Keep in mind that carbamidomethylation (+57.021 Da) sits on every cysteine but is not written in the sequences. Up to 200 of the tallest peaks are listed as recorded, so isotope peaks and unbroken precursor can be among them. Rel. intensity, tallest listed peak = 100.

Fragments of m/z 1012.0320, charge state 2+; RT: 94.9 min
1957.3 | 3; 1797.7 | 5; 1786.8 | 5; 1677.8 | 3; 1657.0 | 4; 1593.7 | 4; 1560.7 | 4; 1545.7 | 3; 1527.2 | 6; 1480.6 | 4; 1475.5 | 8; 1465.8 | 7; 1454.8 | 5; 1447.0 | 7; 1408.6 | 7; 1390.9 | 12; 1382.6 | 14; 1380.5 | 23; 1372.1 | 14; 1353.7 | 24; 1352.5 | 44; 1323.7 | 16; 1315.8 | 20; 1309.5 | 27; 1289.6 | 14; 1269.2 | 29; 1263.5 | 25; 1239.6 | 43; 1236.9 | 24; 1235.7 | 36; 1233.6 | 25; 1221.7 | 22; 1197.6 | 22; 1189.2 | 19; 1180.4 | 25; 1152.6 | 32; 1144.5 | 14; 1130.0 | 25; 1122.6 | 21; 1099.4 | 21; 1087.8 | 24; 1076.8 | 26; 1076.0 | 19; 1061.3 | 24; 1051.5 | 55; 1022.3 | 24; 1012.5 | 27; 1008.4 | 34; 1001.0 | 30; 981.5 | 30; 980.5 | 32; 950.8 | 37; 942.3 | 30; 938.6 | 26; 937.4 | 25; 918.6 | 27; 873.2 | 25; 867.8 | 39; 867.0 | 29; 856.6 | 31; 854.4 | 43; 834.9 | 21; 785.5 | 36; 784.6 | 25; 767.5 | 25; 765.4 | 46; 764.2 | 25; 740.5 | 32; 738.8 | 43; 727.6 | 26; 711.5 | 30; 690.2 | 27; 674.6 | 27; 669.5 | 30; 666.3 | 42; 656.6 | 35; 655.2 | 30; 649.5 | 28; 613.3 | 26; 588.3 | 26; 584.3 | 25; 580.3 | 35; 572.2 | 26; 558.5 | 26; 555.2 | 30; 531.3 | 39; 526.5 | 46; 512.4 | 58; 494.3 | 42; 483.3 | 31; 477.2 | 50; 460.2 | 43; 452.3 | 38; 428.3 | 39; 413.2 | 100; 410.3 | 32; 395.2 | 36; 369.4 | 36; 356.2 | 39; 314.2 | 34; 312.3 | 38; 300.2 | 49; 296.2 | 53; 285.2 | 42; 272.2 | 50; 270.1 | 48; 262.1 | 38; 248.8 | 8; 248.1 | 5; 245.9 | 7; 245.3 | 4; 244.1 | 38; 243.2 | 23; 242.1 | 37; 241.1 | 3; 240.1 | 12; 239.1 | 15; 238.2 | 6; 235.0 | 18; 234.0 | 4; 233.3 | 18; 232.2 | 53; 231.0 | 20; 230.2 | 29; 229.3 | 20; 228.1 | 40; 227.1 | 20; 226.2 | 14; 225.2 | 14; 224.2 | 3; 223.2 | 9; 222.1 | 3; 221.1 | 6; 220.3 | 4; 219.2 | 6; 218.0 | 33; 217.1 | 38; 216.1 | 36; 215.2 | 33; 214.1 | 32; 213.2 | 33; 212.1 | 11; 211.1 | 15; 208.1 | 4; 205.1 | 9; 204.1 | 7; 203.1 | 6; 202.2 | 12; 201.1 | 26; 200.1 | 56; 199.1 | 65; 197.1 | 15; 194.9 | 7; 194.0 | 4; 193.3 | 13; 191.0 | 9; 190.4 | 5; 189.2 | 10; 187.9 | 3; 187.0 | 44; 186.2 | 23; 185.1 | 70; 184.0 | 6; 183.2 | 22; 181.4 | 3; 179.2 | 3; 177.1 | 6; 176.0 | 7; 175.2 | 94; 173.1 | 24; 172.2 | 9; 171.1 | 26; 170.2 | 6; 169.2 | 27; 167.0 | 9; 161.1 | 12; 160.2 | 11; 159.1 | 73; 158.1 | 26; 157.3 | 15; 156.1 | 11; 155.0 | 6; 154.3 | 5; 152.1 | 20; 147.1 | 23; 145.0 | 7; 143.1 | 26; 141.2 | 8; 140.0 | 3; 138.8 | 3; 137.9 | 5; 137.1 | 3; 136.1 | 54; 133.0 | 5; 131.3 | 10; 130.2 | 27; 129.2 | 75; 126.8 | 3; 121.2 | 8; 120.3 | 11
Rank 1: GVAGIDGTISTAIGAALAHDGR - very high, 99%
Formula: C85H143N27O30
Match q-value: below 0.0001
Fragment ions:
129.2 → a2
158.1 → y1-17
175.2 → y1
228.1 → b3
232.2 → y2
285.2 → b4
526.5 → y11^2
555.2 → y5
727.6 → y15^2
784.6 → b9
980.5 → y10
1051.5 → y11
1152.6 → y12
1221.7 → y13-18
1239.6 → y13
1352.5 → y14
1353.7 → y14+i

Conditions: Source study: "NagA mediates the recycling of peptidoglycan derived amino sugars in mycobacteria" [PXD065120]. Sample source (organism): Mycolicibacterium smegmatis. Protein cleavage by trypsin. Note that the instrument was Orbitrap Fusion. Fragment masses are of low resolution, good to about 0.5 m/z.